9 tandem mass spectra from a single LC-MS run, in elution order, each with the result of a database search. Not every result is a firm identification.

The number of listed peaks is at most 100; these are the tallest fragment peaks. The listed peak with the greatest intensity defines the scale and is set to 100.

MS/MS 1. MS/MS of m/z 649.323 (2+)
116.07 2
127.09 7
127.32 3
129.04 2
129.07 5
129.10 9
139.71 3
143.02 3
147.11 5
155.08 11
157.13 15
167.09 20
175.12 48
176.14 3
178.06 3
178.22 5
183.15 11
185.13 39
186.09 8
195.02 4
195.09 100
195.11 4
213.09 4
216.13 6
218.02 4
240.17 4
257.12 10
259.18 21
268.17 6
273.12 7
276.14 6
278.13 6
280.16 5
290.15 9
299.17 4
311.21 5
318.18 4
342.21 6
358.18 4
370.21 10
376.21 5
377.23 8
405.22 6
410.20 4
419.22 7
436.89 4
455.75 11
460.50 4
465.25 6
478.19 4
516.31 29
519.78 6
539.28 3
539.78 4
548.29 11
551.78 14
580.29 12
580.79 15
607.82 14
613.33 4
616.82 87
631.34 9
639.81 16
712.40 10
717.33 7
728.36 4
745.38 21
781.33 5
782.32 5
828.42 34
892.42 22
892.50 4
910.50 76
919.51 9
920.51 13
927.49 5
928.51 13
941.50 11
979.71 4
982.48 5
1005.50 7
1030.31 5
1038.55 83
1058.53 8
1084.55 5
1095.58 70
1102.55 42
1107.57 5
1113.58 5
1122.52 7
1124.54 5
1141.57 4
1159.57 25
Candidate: HGPIM(ox)NDLLDR picked at isotope +1
Assignment confidence: 0.99
Other possibilities: none
Cleavages seen: 9 of 10; Precursor neutral mass: 1296.631 Da (M+1 peak)
What each peak is:
175.12,y1
290.15,y2
516.31,y4
631.34,y5
745.38,y6
892.42,y7
1005.50,y8
1102.55,y9
551.78,y9^2+
1159.57,y10
580.29,y10^2+
195.09,b2
405.22,b4
781.33,b7
1122.52,b10
273.12,y2-17
613.33,y5-18
728.36,y6-17
828.42,y7-64
941.50,y8-64
1038.55,y9-64
1084.55,y9-18
519.78,y9-64^2+
1095.58,y10-64
1141.57,y10-18
548.29,y10-64^2+
717.33,b7-64
1058.53,b10-64
167.09,a2
377.23,a4
616.82,precursor-64^2+
639.81,precursor-18^2+
268.17,internal GPI
358.18,internal PIM(ox)
580.79,y10^2+ M+1

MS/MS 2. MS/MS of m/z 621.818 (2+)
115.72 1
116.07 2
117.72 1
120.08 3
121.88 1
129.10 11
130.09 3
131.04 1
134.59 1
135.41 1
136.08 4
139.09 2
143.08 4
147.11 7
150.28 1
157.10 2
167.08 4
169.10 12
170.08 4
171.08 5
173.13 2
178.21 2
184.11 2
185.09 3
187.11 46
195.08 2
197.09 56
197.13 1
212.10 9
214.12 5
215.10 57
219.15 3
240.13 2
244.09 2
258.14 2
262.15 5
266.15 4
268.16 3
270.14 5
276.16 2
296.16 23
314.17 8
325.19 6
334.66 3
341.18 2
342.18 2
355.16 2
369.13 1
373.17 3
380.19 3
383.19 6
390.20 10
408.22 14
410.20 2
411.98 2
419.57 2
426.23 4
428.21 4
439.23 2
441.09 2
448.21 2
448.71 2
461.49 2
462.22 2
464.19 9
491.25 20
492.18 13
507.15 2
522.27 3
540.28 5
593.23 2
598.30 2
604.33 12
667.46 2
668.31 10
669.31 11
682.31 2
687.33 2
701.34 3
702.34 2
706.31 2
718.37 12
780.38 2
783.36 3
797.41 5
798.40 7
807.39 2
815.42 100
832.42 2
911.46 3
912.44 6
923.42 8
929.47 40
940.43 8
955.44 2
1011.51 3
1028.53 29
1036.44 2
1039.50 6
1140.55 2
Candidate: (+26)-STVNPNLTNEK
Assignment confidence: 0.85
Other possibilities: none
Cleavages seen: 9 of 10; Precursor neutral mass: 1241.621 Da
What each peak is:
147.11,y1
276.16,y2
390.20,y3
491.25,y4
604.33,y5
718.37,y6
815.42,y7
408.22,y7^2+
929.47,y8
1028.53,y9
215.10,b2
314.17,b3
428.21,b4
129.10,y1-18
130.09,y1-17
258.14,y2-18
373.17,y3-17
701.34,y6-17
797.41,y7-18
798.40,y7-17
911.46,y8-18
912.44,y8-17
1011.51,y9-17
197.09,b2-18
296.16,b3-18
410.20,b4-18
187.11,a2
184.11,internal NP-28
212.10,internal NP
214.12,internal VN
244.09,internal NE
325.19,internal PNL
426.23,internal PNLT
439.23,internal NPNL
540.28,internal PNLTN
669.31,internal PNLTNE

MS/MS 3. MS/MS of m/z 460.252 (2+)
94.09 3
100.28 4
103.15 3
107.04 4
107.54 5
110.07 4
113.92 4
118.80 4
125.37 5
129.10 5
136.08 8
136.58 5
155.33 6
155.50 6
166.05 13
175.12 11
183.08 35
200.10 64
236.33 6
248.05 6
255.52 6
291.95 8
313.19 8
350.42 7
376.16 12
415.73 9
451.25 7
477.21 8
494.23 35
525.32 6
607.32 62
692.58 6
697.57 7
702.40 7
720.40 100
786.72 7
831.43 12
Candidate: AQLLTW(diox)R
Assignment confidence: 0.90
Other possibilities: none
Cleavages seen: 4 of 6; Precursor neutral mass: 918.489 Da
What each peak is:
175.12,y1
494.23,y3
607.32,y4
720.40,y5
200.10,b2
313.19,b3
376.16,y2-17
477.21,y3-17
702.40,y5-18
831.43,y6-17
415.73,y6-18^2+
183.08,b2-17
451.25,precursor-18^2+

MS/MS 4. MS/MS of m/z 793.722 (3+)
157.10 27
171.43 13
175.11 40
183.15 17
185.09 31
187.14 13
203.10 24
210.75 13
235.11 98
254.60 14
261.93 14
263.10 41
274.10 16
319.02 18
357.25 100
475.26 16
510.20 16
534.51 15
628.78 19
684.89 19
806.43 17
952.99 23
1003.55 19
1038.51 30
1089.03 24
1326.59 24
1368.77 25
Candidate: TTTGDYEQDLAGGNRQW(ox)IPLK
Assignment confidence: 0.35
Other possibilities: none
Precursor neutral mass: 2378.144 Da
What each peak is:
357.25,y3
1368.77,y12
684.89,y12^2+
806.43,y14^2+
1038.51,y18^2+
1089.03,y19^2+
203.10,b2
185.09,b2-18
175.11,a2
274.10,internal TGD

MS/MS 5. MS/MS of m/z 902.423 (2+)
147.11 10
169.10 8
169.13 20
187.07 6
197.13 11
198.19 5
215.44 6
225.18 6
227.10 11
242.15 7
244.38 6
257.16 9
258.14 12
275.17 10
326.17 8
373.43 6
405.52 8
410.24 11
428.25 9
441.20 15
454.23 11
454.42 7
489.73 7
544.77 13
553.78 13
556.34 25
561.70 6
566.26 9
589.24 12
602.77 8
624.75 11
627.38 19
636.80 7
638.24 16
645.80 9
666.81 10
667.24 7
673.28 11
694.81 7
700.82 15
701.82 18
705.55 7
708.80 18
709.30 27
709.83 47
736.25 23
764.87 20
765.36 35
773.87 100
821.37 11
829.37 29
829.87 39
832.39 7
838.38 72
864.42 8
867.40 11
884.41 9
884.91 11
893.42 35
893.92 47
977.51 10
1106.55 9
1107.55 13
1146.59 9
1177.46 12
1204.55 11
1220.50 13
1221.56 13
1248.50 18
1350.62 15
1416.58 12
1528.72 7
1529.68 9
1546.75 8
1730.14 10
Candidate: not identified
Precursor neutral mass: 1802.831 Da

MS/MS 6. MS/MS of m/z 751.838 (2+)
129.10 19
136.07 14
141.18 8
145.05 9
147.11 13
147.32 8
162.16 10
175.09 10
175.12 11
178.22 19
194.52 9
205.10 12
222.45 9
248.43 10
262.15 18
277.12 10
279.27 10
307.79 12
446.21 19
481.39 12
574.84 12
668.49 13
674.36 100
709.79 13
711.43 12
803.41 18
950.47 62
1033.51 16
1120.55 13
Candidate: FGNSM(ox)FEPLW(ox)SR
Assignment confidence: 0.70
Other possibilities: FGNSM(ox)FEP(ox)LWSR (prob. 0.05)
Precursor neutral mass: 1501.661 Da
What each peak is (best match):
175.12,y1
262.15,y2
674.36,y5
803.41,y6
950.47,y7
205.10,b2
446.21,y3-18
1033.51,y8-64
277.12,internal FE

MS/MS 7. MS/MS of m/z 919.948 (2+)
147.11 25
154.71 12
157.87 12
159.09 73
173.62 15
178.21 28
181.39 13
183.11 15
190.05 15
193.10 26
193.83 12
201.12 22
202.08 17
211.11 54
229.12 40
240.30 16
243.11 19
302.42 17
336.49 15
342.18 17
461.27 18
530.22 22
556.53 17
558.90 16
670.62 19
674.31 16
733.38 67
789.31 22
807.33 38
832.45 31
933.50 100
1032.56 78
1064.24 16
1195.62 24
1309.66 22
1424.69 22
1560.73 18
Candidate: (ac)-VSWDNYVTVSNADAKK
Assignment confidence: 0.90
Other possibilities: none
Cleavages seen: 10 of 15; Precursor neutral mass: 1837.881 Da
What each peak is:
147.11,y1
461.27,y4
733.38,y7
832.45,y8
933.50,y9
1032.56,y10
1195.62,y11
1309.66,y12
1424.69,y13
229.12,b2
530.22,b4
807.33,b6
211.11,b2-18
789.31,b6-18
201.12,a2
202.08,internal SN
159.09,immonium W

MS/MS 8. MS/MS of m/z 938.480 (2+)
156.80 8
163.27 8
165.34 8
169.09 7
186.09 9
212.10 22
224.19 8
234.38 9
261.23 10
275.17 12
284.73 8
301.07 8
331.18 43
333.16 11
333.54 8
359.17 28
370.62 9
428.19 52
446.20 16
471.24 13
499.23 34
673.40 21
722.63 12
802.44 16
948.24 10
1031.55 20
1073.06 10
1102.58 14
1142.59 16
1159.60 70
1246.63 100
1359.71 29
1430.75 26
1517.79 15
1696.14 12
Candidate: (+26)-AGGFSALSGATQESINALR
Assignment confidence: 0.85
Other possibilities: none
Cleavages seen: 10 of 18; Precursor neutral mass: 1874.945 Da
What each peak is:
673.40,y6
802.44,y7
1031.55,y9
1102.58,y10
1159.60,y11
1246.63,y12
1359.71,y13
1430.75,y14
1517.79,y15
212.10,b3
359.17,b4
446.20,b5
428.19,b5-18
499.23,b6-18
331.18,a4
186.09,internal NA

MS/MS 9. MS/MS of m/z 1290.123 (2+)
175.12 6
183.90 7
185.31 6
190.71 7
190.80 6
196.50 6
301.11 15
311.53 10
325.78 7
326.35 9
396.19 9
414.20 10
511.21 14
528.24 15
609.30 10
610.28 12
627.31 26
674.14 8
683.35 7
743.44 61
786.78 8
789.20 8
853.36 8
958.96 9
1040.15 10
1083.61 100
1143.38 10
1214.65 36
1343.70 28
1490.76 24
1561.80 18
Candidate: (ac)-SGNLNVDEFAFEMPSGVPASLLSR
Assignment confidence: 0.35
Other possibilities: none
Precursor neutral mass: 2578.231 Da
What each peak is:
175.12,y1
743.44,y7
1083.61,y11
1214.65,y12
1343.70,y13
1490.76,y14
1561.80,y15
301.11,b3
414.20,b4
528.24,b5
627.31,b6
396.19,b4-18
511.21,b5-17
609.30,b6-18
610.28,b6-17
853.36,b8-18

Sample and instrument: The sample was taken from Flavobacterium johnsoniae UW101. Sample conditions: strain: UW101; extract: SDS-PAGE gel bands, trypsin digest. Cleaved with trypsin. These spectra were measured on Orbitrap Fusion Lumos.